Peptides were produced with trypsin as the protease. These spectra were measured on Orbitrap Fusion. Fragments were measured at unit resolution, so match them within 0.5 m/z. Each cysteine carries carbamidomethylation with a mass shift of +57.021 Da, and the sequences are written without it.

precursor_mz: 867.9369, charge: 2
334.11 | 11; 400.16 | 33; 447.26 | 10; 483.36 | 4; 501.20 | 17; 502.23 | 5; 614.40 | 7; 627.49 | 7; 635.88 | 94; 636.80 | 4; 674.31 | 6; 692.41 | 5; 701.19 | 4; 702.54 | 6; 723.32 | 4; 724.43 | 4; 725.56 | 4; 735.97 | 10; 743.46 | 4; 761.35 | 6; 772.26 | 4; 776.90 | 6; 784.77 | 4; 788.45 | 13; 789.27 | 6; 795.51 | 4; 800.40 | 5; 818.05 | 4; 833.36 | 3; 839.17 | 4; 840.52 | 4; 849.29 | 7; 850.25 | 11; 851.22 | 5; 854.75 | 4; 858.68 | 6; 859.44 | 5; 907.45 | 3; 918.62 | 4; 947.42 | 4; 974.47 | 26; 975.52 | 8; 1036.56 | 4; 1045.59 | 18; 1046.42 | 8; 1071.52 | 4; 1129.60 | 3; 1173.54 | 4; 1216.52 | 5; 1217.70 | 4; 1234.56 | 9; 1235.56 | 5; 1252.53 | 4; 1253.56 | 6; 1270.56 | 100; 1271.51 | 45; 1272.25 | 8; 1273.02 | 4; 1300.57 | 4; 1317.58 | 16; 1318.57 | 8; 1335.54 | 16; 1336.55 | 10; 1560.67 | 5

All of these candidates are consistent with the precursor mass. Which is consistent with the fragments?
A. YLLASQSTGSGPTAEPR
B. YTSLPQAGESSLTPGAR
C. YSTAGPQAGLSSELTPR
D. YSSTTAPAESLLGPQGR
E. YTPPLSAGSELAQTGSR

(B)
Matched b and y ion counts: 1 for A, 18 for B, 5 for C, 2 for D and 2 for E.

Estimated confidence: 0.99
Peak identities:
| m/z | ion |
|---|---|
| 1270.56 | y13 |
| 635.88 | y13^2 |
| 1271.51 | y13+i |
| 400.16 | y4 |
| 974.47 | y10 |
| 1045.59 | y11 |
| 501.20 | y5 |
| 1335.54 | b13 |
| 1317.58 | b13-H2O |
| 788.45 | y8 |
| 334.11 | b3-H2O |
| 1336.55 | b13+i |
| 735.97 | y15^2 |
| 447.26 | b4-H2O |
| 1234.56 | b12 |
| 1046.42 | y11+i |
| 975.52 | y10+i |
| 614.40 | y6 |
| 789.27 | y8+i |
| 1253.56 | y13-NH3 |
| 761.35 | b7 |
| 1560.67 | b16 |
| 1235.56 | b12+i |
| 1216.52 | b12-H2O |
| 692.41 | y14^2 |
| 800.40 | b8-H2O |
| 502.23 | y5+i |
| 1173.54 | y12 |
| 743.46 | b7-H2O |
| 947.42 | b9 |
| 1252.53 | y13-H2O |
| 1217.70 | b12-H2O+i |